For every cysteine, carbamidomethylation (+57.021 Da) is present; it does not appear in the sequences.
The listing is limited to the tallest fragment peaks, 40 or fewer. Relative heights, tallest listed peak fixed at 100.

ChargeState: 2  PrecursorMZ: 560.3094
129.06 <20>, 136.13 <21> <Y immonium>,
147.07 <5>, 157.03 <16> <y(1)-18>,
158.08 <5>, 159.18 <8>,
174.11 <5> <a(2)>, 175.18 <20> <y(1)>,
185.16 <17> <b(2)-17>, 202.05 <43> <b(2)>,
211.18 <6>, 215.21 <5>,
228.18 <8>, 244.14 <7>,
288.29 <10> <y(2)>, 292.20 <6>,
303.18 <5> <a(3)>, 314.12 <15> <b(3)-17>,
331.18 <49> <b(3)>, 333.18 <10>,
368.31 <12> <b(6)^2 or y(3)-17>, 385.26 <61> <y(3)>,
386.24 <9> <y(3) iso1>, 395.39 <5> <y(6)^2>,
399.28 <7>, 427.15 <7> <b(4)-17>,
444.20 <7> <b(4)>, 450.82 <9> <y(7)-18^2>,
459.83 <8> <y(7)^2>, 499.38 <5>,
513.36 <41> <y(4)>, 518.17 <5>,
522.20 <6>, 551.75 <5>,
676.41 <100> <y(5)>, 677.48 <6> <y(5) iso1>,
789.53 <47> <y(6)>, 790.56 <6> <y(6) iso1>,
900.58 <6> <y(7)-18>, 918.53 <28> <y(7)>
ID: SNELYKPLR, probability 0.99
Modified residues: none; Precursor mass error: -3.7 ppm; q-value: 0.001; Protein match: Programmed cell death 6-interacting protein (PDCD6IP, Q8WUM4); Location: 481-489; Taxon: Homo sapiens

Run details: Organism: Homo sapiens. Conditions of this sample: run type: fraction series; strain: HCCLM3; material: cultured cells; health: hepatocellular carcinoma; medium: DMEM with 10% fetal bovine serum; extract: whole-cell lysate tryptic peptides, high-pH reversed-phase fractionated; fraction: 3. enzyme=trypsin. Acquisition: HCD on Q Exactive HF. Expect fragment mass errors of up to 0.5 m/z.